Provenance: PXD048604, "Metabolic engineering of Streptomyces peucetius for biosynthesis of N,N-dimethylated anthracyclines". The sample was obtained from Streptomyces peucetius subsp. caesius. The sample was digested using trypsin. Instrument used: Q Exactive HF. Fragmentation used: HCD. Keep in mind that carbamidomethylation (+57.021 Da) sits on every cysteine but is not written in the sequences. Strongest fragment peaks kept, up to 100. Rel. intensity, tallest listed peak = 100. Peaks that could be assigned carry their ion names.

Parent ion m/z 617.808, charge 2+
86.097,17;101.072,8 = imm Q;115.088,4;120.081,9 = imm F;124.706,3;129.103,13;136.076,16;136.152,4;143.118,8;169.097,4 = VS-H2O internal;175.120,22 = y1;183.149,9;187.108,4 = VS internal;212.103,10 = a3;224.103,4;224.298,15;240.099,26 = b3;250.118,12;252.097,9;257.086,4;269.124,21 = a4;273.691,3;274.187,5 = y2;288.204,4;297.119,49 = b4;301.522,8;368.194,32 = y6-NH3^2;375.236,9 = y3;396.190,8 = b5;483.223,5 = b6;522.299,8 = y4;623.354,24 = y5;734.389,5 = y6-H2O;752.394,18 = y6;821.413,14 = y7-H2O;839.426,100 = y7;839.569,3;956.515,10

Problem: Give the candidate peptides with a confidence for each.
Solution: [-17.0265]-QGAGVSETFTVR
Assignment confidence: high, 99%
Other candidates: none found

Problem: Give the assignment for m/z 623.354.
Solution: Peak m/z 623.354 -> y5: the last 5 residues (TFTVR), charge 1+.

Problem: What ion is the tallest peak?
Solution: m/z 839.426 is identified as y7, representing the last 7 residues (SETFTVR), charge 1+.

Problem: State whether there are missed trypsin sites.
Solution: None present.